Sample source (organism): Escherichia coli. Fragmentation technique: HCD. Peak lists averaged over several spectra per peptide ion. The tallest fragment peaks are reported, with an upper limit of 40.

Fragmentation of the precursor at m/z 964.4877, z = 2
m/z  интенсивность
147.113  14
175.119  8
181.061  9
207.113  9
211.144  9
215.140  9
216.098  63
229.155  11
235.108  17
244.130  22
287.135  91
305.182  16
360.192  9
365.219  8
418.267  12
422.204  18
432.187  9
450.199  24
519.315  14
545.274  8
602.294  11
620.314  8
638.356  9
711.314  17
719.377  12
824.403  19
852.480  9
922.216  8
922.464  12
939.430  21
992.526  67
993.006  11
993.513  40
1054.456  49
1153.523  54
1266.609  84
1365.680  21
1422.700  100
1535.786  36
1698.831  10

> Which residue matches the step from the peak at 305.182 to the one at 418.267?
The gap is 113.085, which matches leucine or isoleucine (L/I), residue mass 113.084.

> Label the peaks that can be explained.
147.11: y1, 305.18: y3, 418.27: y4, 519.32: y5, 216.10: b2, 287.14: b3, 450.20: b4, 719.38: b7, 432.19: b4-H2O, 545.27: b5-H2O, 602.29: b6-H2O, 422.20: a4

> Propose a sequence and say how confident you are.
* SQAYLGVLVDDLC(+31.99)TLGTK (0.99)

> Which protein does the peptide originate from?
tRNA uridine 5-carboxymethylaminomethyl modification enzyme MnmG (mnmG, P0A6U3), residues 406 to 423.

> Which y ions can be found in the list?
y1, y3, y4 and y5.

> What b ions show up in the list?
b2, b3, b4 and b7.